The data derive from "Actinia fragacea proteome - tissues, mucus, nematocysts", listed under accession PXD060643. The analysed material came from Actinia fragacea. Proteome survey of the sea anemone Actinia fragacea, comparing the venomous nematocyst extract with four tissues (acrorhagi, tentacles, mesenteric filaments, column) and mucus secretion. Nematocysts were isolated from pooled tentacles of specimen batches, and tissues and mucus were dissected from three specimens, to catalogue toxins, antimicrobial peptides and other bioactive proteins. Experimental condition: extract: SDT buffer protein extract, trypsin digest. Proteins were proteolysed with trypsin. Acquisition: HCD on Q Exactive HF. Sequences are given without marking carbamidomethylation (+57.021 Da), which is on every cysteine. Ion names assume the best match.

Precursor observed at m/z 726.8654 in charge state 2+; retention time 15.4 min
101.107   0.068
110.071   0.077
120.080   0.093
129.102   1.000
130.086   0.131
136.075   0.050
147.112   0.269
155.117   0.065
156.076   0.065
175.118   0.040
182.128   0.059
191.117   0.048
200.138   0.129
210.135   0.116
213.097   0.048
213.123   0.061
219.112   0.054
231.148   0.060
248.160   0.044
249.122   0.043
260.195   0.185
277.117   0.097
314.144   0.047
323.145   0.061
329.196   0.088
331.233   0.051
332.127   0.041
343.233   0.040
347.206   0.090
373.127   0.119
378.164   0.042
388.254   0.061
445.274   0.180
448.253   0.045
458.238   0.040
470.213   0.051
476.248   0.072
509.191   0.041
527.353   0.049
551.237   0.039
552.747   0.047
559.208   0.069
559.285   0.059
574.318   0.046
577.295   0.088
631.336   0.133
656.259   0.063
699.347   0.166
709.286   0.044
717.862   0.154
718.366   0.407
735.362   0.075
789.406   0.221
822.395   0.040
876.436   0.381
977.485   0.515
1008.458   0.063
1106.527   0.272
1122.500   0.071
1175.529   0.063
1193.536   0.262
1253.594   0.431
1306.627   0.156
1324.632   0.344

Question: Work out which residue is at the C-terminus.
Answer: K = lysine.

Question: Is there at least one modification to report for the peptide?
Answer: Negative.

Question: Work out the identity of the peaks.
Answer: {"y1": 147.112, "y2": 260.195, "y3": 331.233, "y4": 388.254, "y5": 445.274, "y6": 574.318, "y7": 631.336, "y8": 718.366, "y9": 789.406, "y10": 876.436, "y11": 977.485, "y12": 1106.527, "y13": 1253.594, "y14": 1324.632, "b2": 200.138, "b3": 347.206, "b4": 476.248, "b5": 577.295, "b7": 735.362, "b8": 822.395, "b10": 1008.458, "b12": 1122.500, "b13": 1193.536, "b14": 1306.627, "y1-H2O": 129.102, "y1-NH3": 130.086, "b2-H2O": 182.128, "b3-H2O": 329.196, "b4-H2O": 458.238, "b5-H2O": 559.285, "b12-H2O²⁺": 552.747, "b13-H2O": 1175.529, "a1": 101.107, "a4": 448.253, "precursor-H2O²⁺": 717.862, "internal AF-CO": 191.117, "internal AF": 219.112, "internal FE-CO": 249.122, "internal FE": 277.117, "internal FET": 378.164, "F immonium": 120.080}

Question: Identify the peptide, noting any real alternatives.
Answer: KAFETSASGEGGAIK
Probability: 99%

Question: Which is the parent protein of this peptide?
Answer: Sorbitol dehydrogenase (LOC116290256, A0A6P8HKA1, Actinia tenebrosa), residues 330 to 344.